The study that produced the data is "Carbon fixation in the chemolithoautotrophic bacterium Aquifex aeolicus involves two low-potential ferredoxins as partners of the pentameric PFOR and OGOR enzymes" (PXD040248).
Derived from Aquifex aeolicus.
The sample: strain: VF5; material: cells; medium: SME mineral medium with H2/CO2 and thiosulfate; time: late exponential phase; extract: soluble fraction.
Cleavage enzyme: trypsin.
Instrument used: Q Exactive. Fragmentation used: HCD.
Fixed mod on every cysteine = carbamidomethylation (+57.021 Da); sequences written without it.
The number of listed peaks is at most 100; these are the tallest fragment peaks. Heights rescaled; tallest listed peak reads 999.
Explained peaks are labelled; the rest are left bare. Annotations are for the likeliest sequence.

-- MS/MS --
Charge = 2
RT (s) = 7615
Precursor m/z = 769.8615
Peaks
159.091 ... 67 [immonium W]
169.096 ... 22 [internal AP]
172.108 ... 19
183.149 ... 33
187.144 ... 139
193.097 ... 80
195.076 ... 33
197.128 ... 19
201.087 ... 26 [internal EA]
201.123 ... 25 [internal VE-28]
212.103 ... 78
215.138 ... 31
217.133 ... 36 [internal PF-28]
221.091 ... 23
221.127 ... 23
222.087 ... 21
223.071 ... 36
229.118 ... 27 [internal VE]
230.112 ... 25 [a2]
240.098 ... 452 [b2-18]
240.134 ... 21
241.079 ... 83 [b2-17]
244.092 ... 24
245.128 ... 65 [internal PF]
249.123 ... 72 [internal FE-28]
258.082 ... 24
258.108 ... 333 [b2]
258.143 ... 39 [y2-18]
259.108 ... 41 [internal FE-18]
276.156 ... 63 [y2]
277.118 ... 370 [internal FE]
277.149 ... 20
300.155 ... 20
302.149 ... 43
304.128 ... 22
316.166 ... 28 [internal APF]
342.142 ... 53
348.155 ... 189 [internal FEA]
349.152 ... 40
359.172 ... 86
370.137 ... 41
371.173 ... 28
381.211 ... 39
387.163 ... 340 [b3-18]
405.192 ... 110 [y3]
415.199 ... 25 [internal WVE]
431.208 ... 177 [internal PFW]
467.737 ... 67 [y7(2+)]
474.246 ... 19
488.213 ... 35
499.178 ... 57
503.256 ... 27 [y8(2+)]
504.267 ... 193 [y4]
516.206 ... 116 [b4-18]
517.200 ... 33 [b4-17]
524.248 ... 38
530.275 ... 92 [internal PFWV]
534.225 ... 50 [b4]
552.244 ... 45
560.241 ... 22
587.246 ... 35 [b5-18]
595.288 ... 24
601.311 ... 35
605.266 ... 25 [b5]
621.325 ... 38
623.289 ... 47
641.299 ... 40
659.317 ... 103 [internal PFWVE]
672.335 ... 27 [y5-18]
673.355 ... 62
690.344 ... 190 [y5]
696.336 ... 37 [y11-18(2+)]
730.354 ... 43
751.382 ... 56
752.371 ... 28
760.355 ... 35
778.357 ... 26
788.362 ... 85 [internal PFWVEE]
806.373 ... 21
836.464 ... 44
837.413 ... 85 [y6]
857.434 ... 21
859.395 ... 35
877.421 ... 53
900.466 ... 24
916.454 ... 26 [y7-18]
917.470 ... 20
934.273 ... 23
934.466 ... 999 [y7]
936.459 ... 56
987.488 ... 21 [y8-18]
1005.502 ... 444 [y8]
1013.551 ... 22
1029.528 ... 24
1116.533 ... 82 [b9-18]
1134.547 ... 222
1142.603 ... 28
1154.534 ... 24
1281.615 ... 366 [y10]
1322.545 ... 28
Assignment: EQFEAPFWVEEK
Chance of being right: 99%
Modifications: none | Theoretical neutral mass: 1537.7089 Da | Precursor mass error: -0.3 ppm | Neutral mass: 1537.708 Da | Order taken from the database: E1-Q2, F3-E4, E11-K12